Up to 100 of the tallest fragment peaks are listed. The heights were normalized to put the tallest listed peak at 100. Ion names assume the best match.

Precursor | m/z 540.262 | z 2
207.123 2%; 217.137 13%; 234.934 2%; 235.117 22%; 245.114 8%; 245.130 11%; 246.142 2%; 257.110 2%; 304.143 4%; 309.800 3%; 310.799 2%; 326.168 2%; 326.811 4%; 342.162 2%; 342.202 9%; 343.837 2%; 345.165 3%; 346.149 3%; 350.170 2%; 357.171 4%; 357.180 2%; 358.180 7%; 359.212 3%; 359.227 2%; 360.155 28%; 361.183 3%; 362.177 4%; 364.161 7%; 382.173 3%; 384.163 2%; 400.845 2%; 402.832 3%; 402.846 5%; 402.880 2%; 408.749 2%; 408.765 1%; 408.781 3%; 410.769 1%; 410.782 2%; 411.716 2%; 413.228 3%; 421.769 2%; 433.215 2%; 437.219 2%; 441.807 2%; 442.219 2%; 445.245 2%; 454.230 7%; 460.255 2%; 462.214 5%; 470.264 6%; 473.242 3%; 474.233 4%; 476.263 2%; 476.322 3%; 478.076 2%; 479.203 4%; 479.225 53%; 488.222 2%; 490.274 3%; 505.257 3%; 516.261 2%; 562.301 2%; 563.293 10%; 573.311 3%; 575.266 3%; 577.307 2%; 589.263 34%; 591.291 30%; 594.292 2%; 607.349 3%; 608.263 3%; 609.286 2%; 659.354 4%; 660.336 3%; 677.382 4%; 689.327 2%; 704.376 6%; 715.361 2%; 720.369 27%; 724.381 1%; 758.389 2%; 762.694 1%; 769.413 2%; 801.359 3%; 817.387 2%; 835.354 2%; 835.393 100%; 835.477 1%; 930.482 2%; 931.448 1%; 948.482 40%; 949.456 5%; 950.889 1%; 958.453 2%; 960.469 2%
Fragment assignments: {"y2 +PE": 245.114, "y3 +H": 382.173, "y4 +P": 479.225, "y5++ +Q": 304.143, "y6 +L": 720.369, "y7 +D": 835.393, "y8 +L": 948.482, "b2 +ML": 245.130, "b3 +D": 360.155, "b4 +L": 473.242, "y3-H2O": 364.161, "y5-H2O": 589.263, "y8-H2O": 930.482, "y8-NH3": 931.448, "b7-H2O": 817.387, "a2": 217.137, "a4": 445.245, "PH-CO internal": 207.123, "PH internal": 235.117, "LDL internal": 342.202, "DLQP internal": 454.230, "LDLQ internal": 470.264, "LQPH internal": 476.263}
Candidate sequences:
  MLDLQPHPE [secure]
Modified residues: none | Cleavages seen: 7 of 8 | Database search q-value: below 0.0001 | Protein: Cupin superfamily protein (CCNA_00552, A0A0H3C403) | Protein positions: 23-31 | Measured neutral mass: 1078.509 Da | Peptide ends: one end was not made by the enzyme | Stretches of unproven order: P8-E9

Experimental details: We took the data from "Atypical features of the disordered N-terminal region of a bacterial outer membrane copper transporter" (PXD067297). Sample source (organism): Caulobacter vibrioides NA1000. Recorded for this sample: strain: NA1000; medium: PYE. The proteins were cleaved with trypsin. Which instrument? timsTOF Pro.